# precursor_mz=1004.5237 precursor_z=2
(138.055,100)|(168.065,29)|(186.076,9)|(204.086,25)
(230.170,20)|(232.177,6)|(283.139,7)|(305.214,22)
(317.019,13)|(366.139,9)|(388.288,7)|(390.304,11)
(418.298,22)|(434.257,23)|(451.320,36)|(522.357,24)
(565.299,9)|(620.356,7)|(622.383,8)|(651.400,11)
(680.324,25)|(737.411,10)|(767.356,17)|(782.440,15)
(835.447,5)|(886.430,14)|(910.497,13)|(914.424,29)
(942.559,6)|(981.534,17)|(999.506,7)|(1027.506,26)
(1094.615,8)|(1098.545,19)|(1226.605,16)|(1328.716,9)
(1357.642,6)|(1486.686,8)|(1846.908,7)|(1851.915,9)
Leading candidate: [+304.2071]-EMDSFLAQMEAK[+304.2071]
Est. probability: 0.99
Alternatives: none found
Mods: a TMTpro tag on the N-terminus and a TMTpro tag on K12
Molecular formula: C75[13C]14H144N16[15N]4O27S2
Theoretical neutral mass: 2007.0302 Da
Error: +1.3 ppm
Share of listed intensity explained: 53%
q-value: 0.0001
Residues whose order the peaks leave open: none
Peak labels:
(138.055,100) (n/a)|(168.065,29) (n/a)|(186.076,9) (n/a)|(204.086,25) (n/a)
(230.170,20) (n/a)|(232.177,6) (n/a)|(283.139,7) (n/a)|(305.214,22) (intact tag)
(317.019,13) (n/a)|(366.139,9) (n/a)|(388.288,7) (n/a)|(390.304,11) (n/a)
(418.298,22) (n/a)|(434.257,23) (b1)|(451.320,36) (y1)|(522.357,24) (y2)
(565.299,9) (b2)|(620.356,7) (n/a)|(622.383,8) (n/a)|(651.400,11) (y3)
(680.324,25) (b3)|(737.411,10) (n/a)|(767.356,17) (b4)|(782.440,15) (y4)
(835.447,5) (n/a)|(886.430,14) (a5)|(910.497,13) (y5)|(914.424,29) (b5)
(942.559,6) (n/a)|(981.534,17) (y6)|(999.506,7) (a6)|(1027.506,26) (b6)
(1094.615,8) (y7)|(1098.545,19) (b7)|(1226.605,16) (b8)|(1328.716,9) (y9)
(1357.642,6) (b9)|(1486.686,8) (b10)|(1846.908,7) (n/a)|(1851.915,9) (n/a)

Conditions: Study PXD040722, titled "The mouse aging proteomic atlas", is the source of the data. The analysed material came from Mus musculus. The sample: strain: C57BL/6J; genotype: wild type; mixed in run: ages 6, 15, 24 and 30 months. Protein digestion was performed with trypsin. The mass spectrometer used for acquisition was Orbitrap Fusion Lumos.